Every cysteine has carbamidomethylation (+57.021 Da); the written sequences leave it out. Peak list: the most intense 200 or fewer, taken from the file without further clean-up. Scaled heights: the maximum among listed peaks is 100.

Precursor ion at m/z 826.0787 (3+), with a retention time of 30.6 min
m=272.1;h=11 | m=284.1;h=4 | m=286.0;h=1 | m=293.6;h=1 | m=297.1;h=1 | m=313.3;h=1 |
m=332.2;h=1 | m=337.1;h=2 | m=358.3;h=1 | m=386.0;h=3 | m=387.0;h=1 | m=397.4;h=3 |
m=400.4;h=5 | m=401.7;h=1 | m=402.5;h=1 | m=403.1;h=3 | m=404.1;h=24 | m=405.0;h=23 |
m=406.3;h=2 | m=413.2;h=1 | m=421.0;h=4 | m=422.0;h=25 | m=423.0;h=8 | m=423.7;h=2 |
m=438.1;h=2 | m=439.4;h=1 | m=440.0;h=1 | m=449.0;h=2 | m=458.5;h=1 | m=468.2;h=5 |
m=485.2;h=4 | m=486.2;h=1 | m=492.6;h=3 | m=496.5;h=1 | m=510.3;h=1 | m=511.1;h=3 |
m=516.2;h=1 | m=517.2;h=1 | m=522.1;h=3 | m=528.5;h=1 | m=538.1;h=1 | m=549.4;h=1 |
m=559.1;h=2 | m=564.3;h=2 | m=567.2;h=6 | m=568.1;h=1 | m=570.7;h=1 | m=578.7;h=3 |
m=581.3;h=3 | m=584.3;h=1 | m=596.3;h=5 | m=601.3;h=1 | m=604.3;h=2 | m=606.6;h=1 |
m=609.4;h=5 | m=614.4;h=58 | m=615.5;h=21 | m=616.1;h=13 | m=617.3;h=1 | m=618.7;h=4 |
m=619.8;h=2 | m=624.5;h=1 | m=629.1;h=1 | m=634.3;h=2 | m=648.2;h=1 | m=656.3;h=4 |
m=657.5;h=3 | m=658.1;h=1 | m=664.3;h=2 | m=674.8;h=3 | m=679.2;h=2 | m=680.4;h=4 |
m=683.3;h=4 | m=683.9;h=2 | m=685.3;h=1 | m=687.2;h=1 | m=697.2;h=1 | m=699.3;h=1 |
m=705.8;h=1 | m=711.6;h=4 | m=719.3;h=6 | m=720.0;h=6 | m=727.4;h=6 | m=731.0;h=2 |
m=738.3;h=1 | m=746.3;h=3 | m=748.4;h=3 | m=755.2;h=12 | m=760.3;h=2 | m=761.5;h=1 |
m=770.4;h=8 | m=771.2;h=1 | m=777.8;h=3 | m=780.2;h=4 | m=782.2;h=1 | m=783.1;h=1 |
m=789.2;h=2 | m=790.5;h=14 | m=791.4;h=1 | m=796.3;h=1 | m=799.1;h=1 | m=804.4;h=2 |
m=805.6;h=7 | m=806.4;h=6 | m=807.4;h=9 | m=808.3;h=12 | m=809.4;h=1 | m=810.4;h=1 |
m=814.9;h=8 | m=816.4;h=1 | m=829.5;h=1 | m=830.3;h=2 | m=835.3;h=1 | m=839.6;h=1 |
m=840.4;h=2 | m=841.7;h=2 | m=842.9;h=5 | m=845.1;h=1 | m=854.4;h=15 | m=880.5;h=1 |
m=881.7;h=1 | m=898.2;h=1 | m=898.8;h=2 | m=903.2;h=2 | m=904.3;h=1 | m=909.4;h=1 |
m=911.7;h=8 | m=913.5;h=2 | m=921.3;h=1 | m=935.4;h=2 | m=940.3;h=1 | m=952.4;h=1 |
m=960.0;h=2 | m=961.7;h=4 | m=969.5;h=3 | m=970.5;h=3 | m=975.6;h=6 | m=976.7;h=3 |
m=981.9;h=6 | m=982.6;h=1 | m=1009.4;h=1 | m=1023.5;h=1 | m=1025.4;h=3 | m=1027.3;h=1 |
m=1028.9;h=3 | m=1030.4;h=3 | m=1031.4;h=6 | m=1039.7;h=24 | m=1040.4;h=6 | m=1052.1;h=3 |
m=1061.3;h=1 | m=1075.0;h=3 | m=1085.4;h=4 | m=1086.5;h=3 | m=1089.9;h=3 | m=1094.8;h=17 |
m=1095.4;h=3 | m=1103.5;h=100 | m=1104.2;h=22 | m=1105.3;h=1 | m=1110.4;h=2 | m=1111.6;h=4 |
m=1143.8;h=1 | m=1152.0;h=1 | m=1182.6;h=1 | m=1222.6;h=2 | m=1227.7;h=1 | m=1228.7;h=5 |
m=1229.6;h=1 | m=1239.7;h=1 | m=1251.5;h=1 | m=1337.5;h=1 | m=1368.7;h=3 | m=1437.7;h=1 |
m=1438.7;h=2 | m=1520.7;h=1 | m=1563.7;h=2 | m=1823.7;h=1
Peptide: SLQRPPTSNGAGAGAAAAQNQQQPR [highly likely]
Mods: none | Precursor error: -7.4 ppm | Bond coverage: 11 of 24 | Order taken from the database: S1-R4, P5-S8, A11-A15, A18-Q19, P24-R25
Interpreted peaks: y_2 at 272.1; y_3 at 400.4; y_5 at 656.3; y_6 at 770.4; y_8 at 969.5; y_9 at 1040.4; y_10 at 1111.6; y_15 at 1438.7; y_15²⁺ at 720.0; y_16²⁺ at 748.4; y_17²⁺ at 805.6; b_4 at 485.2; b_15²⁺ at 683.3; b_23²⁺ at 1103.5; b_4-NH3 at 468.2; b_5-H2O at 564.3; b_4 iso1 at 486.2; y_6 iso1 at 771.2

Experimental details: Only two runs are present: one labelled as a control and one labelled 'PDSSalt', probably a salt treatment or a different sample type. The protease here was trypsin. Tandem mass spectra were obtained by CID. Fragment tolerance: 0.5 m/z.